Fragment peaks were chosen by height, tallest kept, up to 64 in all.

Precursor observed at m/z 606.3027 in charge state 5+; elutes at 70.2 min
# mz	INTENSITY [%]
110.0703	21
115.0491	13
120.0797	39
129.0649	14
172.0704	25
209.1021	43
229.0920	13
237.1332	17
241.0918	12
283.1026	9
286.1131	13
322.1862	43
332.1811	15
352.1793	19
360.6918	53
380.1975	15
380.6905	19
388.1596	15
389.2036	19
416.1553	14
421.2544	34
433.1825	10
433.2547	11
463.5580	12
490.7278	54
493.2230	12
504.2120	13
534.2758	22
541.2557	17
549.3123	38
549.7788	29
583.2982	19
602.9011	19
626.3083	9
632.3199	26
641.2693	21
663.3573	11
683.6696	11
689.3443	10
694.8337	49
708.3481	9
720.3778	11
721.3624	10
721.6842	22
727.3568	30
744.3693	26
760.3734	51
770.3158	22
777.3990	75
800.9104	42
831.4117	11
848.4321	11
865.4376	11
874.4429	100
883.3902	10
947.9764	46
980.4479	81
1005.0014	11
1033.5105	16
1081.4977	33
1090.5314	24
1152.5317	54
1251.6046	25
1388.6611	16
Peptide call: AHIVQNGGAGGGNFFLVHVATPLEHC(+125.05)EK (0.99)
Monoisotopic mass: 3026.4821 Da; Share of listed intensity explained: 90%; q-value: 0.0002; Residues the ladder does not order: A1-H2, C26-K28
Explained peaks:
874.4429: y14++
980.4479: y7
777.3990: b8
490.7278: y7++
1152.5317: y9
360.6918: b7++
760.3734: b8-NH3
694.8337: y11++
947.9764: y15++
322.1862: b3
209.1021: b2
800.9104: y13++
120.0797: Imm-F
549.3123: b5
421.2544: b4
1081.4977: y8
727.3568: y19+++
744.3693: y12++
632.3199: y15+++
172.0704: internal NG
1251.6046: y10
1090.5314: y19++
534.2758: y13+++
770.3158: y5
110.0703: Imm-H
641.2693: y4
352.1793: b7-NH3++
389.2036: b8++
583.2982: y14+++
380.6905: b8-NH3++
602.9011: precursor-NH3^5
237.1332: internal VH
541.2557: y8++
1033.5105: y17++
1388.6611: y11
380.1975: b8-H2O++
332.1811: b6++
129.0649: internal GA
115.0491: internal GG
504.2120: y3
229.0920: internal NGG
286.1131: internal GGGN
463.5580: y11+++
720.3778: b7
831.4117: b9-NH3
1005.0014: y16++
663.3573: b6
848.4321: b9
865.4376: y14-H2O++
883.3902: y6
689.3443: y17+++
626.3083: y10++
708.3481: y18+++

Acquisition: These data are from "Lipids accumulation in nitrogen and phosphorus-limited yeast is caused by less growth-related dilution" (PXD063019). Species in the dataset: Yarrowia lipolytica and Rhodotorula toruloides. Sample conditions: strain: IFO0880; material: cells; method: label-free data-dependent acquisition, Orbitrap Fusion Lumos. Proteolytic enzyme: trypsin. Fragmented using HCD.